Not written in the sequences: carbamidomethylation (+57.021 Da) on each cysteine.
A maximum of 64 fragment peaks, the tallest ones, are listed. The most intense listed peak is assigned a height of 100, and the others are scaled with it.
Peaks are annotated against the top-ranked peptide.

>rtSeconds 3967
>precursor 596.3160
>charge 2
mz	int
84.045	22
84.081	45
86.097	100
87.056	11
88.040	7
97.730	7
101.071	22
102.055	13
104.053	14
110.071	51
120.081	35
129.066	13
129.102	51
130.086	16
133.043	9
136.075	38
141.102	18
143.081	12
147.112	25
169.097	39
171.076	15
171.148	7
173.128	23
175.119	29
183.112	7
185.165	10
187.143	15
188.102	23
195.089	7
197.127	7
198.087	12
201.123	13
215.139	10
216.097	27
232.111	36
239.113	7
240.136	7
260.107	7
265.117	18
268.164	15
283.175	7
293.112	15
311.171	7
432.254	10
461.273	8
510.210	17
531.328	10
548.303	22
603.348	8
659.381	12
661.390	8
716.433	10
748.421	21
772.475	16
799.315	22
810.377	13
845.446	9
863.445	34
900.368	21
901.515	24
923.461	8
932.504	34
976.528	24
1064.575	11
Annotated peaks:
y1+ +K: 147.112
y4+ +SNI: 461.273
y5+ +S: 548.303
y6+ +I: 661.390
y7+ +S: 748.421
y8+ +D: 863.445
y9+ +L: 976.528
b2+ +NT: 216.097
y1-H2O+: 129.102
y1-NH3+: 130.086
b2-H2O+: 198.087
b3-H2O+: 311.171
a1+: 87.056
a2+: 188.102
imm K-NH3: 84.081
imm L/I: 86.097
imm D: 88.040
Assignment: NTLDSISSNIK
Estimated probability: 99%
PTMs: none; Molecular formula: C49H86N14O20; Calculated monoisotopic mass: 1190.6143 Da; Precursor error: +2.7 ppm; Explained intensity: 36%; Protein: Prominin-1 (Prom1, O54990); Residues: 385-395; Taxon: Mus musculus; Neutral mass: 1190.617 Da
Looks chimeric with: YEELQVTVGR [z=2] - y1+ 175.119, b2+ 293.112, y4+ 432.254, y5+ 531.328, y6+ 659.381, y8+ 901.515

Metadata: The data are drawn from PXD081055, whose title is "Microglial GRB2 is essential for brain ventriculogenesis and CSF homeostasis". Sample species: Mus musculus. Sample conditions: material: whole brain; genotype: wild type (Grb2 fl/fl control). Protease for the digest: trypsin. Precursors were fragmented using HCD; instrument: Q Exactive Plus.